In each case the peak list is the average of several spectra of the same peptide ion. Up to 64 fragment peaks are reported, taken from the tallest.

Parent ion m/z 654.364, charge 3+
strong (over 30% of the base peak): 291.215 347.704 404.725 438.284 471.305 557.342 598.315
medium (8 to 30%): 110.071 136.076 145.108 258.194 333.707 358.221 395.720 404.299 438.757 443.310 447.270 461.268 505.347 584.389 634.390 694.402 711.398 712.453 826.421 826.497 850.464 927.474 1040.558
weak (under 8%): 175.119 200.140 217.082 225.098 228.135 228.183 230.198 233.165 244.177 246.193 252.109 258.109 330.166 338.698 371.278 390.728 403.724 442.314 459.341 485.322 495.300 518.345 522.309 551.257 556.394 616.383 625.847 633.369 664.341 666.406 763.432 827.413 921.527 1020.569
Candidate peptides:
1. [iTRAQ4plex]-IIADHNLLTDIC[Carbamidomethyl]FK[iTRAQ4plex] [99%]
Chemical formula: C83[13C]6H145N21[15N]2O24S
Theoretical neutral mass: 1960.0696 Da
Fragment ions: 404.725 -> b6++, 291.215 -> y1+, 557.342 -> b4+, 347.704 -> b5++, 438.284 -> y2+, 598.315 -> y3+, 110.071 -> immonium H, 927.474 -> y6+, 145.108 -> tag ion, 461.268 -> b7++, 711.398 -> y4+, 694.402 -> b5+, 826.421 -> y5+, 258.194 -> b1+, 395.720 -> b6-H2O++, 1040.558 -> y7+, 625.847 -> b10++, 200.140 -> internal-NL-CO, 442.314 -> b3+, 228.135 -> internal-NL, 371.278 -> b2+, 252.109 -> internal-HN, 666.406 -> a5+, 230.198 -> a1+, 921.527 -> b7+, 827.413 -> y5+ iso1, 217.082 -> internal-TD, 338.698 -> b5-H2O++, 330.166 -> internal-LTD

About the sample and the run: Species of origin: Plasmodium falciparum. The technique used to fragment the peptides was HCD.